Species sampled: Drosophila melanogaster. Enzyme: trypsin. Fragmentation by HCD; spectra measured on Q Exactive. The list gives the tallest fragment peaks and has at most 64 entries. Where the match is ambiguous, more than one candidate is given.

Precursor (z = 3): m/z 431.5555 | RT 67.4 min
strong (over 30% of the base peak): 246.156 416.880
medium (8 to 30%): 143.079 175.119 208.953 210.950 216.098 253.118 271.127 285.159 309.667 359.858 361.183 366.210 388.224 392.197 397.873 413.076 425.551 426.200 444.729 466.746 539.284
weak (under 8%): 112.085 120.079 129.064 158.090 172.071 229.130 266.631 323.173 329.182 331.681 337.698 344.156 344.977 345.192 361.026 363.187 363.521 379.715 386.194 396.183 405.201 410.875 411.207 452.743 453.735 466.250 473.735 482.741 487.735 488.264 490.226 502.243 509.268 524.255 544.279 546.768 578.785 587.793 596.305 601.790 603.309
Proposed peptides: unknown